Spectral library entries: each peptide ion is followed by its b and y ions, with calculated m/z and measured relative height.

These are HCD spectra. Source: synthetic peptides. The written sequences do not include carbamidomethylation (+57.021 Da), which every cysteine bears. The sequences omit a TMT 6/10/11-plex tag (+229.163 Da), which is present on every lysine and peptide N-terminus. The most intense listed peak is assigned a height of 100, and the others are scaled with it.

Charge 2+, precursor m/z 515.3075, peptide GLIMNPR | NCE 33
175.12 56.0 "y1"
272.17 39.3 "y2"
287.19 19.0 "b1"
386.21 8.3 "y3"
400.28 42.8 "b2"
513.36 77.4 "b3"
517.26 13.1 "y4"
630.34 20.2 "y5"
644.40 61.9 "b4"
743.42 11.9 "y6"
758.44 100.0 "b5"
855.50 9.5 "b6"

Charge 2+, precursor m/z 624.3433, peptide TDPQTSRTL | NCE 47
132.10 3.0 "y1"
233.15 5.0 "y2"
331.22 13.0 "b1"
389.25 2.0 "y3"
446.24 100.0 "b2"
476.28 3.0 "y4"
508.27 3.0 "b7++"
543.30 7.0 "b3"
577.33 4.0 "y5"
671.36 17.0 "b4"
802.44 76.0 "y7"
859.44 3.0 "b6"

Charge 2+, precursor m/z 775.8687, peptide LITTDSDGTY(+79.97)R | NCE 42
175.12 50.0 "y1"
343.25 100.0 "b1"
418.15 7.0 "y2"
456.34 32.0 "b2"
519.20 3.0 "y3"
557.39 13.0 "b3"
576.22 90.0 "y4"
658.43 5.0 "b4"
691.24 3.0 "y5"
773.46 16.0 "b5"
778.28 20.0 "y6"
860.49 2.0 "b6"
893.30 2.0 "y7"
975.52 8.0 "b7"
994.35 2.0 "y8"
1032.54 3.0 "b8"
1095.40 4.0 "y9"
1208.48 3.0 "y10"

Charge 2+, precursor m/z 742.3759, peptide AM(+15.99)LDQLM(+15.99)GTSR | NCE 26
175.12 20.0 "y1"
262.15 7.0 "y2"
301.21 29.0 "b1"
363.20 2.0 "y3"
420.22 12.0 "y4"
448.24 10.0 "b2"
561.33 8.0 "b3"
567.26 5.0 "y5"
592.28 2.0 "y10++"
676.35 100.0 "b4"
680.34 8.0 "y6"
804.41 13.0 "b5"
808.40 90.0 "y7"
917.50 14.0 "b6"
923.43 9.0 "y8"
1036.51 9.0 "y9"
1064.53 10.0 "b7"
1183.54 10.0 "y10"
1222.60 5.0 "b9"

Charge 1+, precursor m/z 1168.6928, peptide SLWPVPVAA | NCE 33
317.20 12.0 "b1"
357.21 21.0 "y4"
430.29 52.0 "b2"
456.28 1.0 "y5"
553.33 5.0 "y6"
616.37 100.0 "b3"
713.42 20.0 "b4"
739.41 5.0 "y7"
812.49 61.0 "b5"
909.54 1.0 "b6"
1008.61 8.0 "b7"
1079.65 4.0 "b8"

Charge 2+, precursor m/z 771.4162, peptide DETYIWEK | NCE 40
345.20 55.0 "b1"
376.28 76.0 "y1"
474.24 51.0 "b2"
505.32 35.0 "y2"
575.29 72.0 "b3"
691.40 56.0 "y3"
738.35 100.0 "b4"
804.48 20.0 "y4"
851.43 56.0 "b5"
967.55 9.0 "y5"
1037.51 11.0 "b6"
1068.59 6.0 "y6"
1166.56 8.0 "b7"
1197.64 4.0 "y7"

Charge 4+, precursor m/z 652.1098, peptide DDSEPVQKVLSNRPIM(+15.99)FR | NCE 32
460.22 33.3 "b2"
643.03 66.7 "b13+++"
644.05 66.7 "y14+++"
676.30 100.0 "b4"
679.36 33.3 "y5"

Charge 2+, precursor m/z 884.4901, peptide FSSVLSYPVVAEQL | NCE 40
132.10 12.0 "y1"
260.16 13.0 "y2"
377.24 18.0 "b1"
464.27 15.0 "b2"
551.30 58.0 "b3"
650.37 89.0 "b4"
763.46 65.0 "b5"
850.49 100.0 "b6"
1013.55 39.0 "b7"
1110.60 11.0 "b8"
1209.67 9.0 "b9"

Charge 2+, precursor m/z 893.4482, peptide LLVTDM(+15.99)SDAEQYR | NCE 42
175.12 40.0 "y1"
338.18 10.0 "y2"
343.25 100.0 "b1"
456.34 71.0 "b2"
466.24 25.0 "y3"
555.41 34.0 "b3"
595.28 5.0 "y4"
656.45 11.0 "b4"
666.32 73.0 "y5"
771.48 29.0 "b5"
781.35 17.0 "y6"
868.38 10.0 "y7"

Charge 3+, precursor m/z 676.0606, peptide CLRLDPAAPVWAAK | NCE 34
330.20 2.0 "b3++"
352.72 1.0 "y4++"
376.28 8.0 "y1"
390.20 1.0 "b1"
444.25 100.0 "b5++"
447.31 16.0 "y2"
450.78 4.0 "y6++"
518.35 16.0 "y3"
528.30 4.0 "b7++"
563.82 9.0 "b8++"
612.34 6.0 "b9++"
661.88 7.0 "b10++"
704.43 14.0 "y4"
754.92 2.0 "b11++"
790.43 1.0 "b12++"
803.50 2.0 "y5"
887.50 3.0 "b5"
900.55 4.0 "y6"
1126.62 2.0 "b8"
1139.68 7.0 "y9"

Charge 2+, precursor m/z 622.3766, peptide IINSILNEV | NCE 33
118.09 3.0 "y1"
247.13 5.0 "y2"
343.25 8.0 "b1"
361.17 8.0 "y3"
456.34 9.0 "b2"
474.26 3.0 "y4"
570.38 14.0 "b3"
657.41 78.0 "b4"
770.50 100.0 "b5"
883.58 54.0 "b6"
997.62 14.0 "b7"
1126.67 3.0 "b8"